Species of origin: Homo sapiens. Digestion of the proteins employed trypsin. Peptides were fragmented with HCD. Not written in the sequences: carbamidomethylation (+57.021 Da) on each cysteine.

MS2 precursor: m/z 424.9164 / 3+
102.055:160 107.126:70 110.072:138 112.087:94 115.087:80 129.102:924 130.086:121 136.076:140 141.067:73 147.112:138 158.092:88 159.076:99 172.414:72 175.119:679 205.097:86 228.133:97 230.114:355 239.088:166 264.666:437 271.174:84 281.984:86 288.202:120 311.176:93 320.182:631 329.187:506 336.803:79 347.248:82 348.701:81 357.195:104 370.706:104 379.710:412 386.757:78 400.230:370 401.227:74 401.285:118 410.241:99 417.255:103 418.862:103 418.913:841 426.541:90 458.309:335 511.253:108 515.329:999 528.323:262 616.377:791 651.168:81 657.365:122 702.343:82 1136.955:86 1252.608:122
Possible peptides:
1) RKDKETGGILR | 99%
Modified residues: none
Theoretical neutral mass: 1271.7310 Da
Explained intensity: 66%
Backbone bonds with an ion: 8 of 10
Precursor neutral mass: 1271.727 Da
Peak assignments:
mz,ion
102.06,immonium E
112.09,immonium R-NH3
141.07,int. TG-H2O
158.09,y1-NH3
159.08,int. TG
175.12,y1
228.13,int. GGI
264.67,b4++
271.17,y2-NH3
288.20,y2
320.18,b5-H2O++
329.19,b5++
370.71,b6-H2O++
379.71,b6++
400.23,b3
401.29,y3
418.91,precursor-H2O+++
458.31,y4
515.33,y5
528.32,b4
616.38,y6
657.37,b5